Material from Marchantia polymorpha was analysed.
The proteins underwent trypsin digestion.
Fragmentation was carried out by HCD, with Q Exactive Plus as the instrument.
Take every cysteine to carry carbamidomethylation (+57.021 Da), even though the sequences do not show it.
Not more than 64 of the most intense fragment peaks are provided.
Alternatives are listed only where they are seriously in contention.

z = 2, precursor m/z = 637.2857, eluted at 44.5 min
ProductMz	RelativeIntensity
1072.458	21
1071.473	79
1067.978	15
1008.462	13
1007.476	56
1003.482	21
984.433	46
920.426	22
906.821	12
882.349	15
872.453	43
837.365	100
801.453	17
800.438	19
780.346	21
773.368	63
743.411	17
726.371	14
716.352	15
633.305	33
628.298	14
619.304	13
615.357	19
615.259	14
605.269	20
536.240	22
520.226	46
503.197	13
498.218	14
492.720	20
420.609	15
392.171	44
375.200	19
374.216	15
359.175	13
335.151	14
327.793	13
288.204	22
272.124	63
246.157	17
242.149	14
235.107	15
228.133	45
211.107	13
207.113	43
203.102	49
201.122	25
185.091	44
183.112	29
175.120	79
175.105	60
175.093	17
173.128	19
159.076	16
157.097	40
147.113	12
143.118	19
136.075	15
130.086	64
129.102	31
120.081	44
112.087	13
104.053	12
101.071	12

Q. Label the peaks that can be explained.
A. 175.12 y1 +R; 335.15 y2 +C; 392.17 y3 +G; 520.23 y4 +Q; 633.31 y5 +L; 780.35 y6 +M[Oxidation]; 837.37 y7 +G; 984.43 y8 +F; 492.72 y8++; 1071.47 y9 +S; 536.24 y9++; 203.10 b2 +TT; 503.20 y4-NH3; 716.35 y6-CH4SO; 773.37 y7-CH4SO; 1007.48 y9-CH4SO; 185.09 b2-H2O; 272.12 b3-H2O; 175.11 a2; 207.11 int(SF-CO); 235.11 int(SF); 242.15 int(LQ); 101.07 immonium Q; 104.05 immonium M; 112.09 immonium R-NH3; 120.08 immonium F

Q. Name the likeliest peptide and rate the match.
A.
1) TTSFGM[Oxidation]LQGCR: very high

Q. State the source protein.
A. 4-hydroxy-3-methylbut-2-en-1-yl diphosphate synthase (ferredoxin), chloroplastic (AXG93_4874s1380, A0A176WGN2), residues 632 to 642.